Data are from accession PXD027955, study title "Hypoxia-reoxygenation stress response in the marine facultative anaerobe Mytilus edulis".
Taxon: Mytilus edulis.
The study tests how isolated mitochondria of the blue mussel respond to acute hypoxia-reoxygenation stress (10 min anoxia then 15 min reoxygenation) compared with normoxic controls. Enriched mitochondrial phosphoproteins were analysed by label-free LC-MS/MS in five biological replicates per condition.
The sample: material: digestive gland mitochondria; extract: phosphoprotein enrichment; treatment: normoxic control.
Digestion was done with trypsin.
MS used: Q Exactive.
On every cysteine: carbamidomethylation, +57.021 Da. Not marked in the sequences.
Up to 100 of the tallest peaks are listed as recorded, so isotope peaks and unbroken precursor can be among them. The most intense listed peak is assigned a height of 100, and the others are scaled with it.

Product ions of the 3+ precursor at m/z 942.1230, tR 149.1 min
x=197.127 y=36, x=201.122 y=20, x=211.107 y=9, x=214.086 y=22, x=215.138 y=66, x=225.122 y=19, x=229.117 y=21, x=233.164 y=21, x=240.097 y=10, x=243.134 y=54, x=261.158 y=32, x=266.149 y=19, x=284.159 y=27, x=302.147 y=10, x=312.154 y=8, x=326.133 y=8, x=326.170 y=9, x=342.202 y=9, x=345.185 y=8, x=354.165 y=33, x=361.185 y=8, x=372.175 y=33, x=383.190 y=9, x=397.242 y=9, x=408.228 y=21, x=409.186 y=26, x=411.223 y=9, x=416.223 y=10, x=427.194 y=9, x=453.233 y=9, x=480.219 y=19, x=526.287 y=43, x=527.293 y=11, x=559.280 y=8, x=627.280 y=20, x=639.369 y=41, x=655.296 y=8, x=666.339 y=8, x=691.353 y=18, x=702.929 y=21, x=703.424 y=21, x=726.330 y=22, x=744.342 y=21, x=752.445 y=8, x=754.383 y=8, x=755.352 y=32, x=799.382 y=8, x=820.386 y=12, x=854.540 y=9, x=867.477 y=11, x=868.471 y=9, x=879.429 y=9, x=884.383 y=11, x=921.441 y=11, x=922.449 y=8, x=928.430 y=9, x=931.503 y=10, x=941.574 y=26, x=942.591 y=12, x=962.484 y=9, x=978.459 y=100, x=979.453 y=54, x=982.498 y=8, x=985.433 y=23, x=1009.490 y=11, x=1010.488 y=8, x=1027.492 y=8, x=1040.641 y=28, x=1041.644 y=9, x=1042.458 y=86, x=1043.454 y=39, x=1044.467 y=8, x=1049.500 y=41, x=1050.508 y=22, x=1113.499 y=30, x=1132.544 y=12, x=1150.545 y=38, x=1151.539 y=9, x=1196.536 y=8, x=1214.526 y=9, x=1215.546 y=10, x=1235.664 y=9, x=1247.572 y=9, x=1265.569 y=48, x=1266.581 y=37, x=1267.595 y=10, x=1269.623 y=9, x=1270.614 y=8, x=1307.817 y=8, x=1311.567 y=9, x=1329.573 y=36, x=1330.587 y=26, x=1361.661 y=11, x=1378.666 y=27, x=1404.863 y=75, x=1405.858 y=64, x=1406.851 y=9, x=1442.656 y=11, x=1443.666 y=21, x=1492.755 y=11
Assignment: EIEVDSAPSVLEILDTAGTEQFASM[+15.9949]R, secure
Chemical formula: C120H194N30O46S
Error: -0.4 ppm
Backbone bonds with an ion: 17 of 25
Organism: Mytilus edulis
Observed mass: 2823.347 Da
Peak annotations: 215.138 a2, 225.122 b2-H2O, 243.134 b2, 266.149 internal-PSV-H2O, 284.159 internal-PSV, 342.202 internal-IEV, 345.185 y3-CH4SO, 354.165 b3-H2O, 372.175 b3, 397.242 internal-PSVL, 409.186 y3, 416.223 y4-CH4SO, 453.233 b4-H2O, 480.219 y4, 526.287 internal-PSVLE, 527.293 internal-PSVLE M+1, 627.280 y5, 639.369 internal-PSVLEI, 655.296 b6-H2O, 691.353 y6-CH4SO, 726.330 b7-H2O, 744.342 b7, 755.352 y6, 884.383 y7, 921.441 y8-CH4SO, 922.449 y8-CH4SO M+1, 928.430 b9, 978.459 y9-CH4SO, 985.433 y8, 1009.490 b10-H2O, 1010.488 b10-H2O M+1, 1027.492 b10, 1042.458 y9, 1043.454 y9 M+1, 1044.467 y9 M+2, 1049.500 y10-CH4SO, 1050.508 y10-CH4SO M+1, 1113.499 y10, 1150.545 y11-CH4SO, 1151.539 y11-CH4SO M+1, 1196.536 y11-H2O, 1214.526 y11, 1265.569 y12-CH4SO, 1266.581 y12-CH4SO M+1, 1267.595 y12-CH4SO M+2, 1269.623 b12, 1311.567 y12-H2O, 1329.573 y12, 1330.587 y12 M+1, 1378.666 y13-CH4SO, 1442.656 y13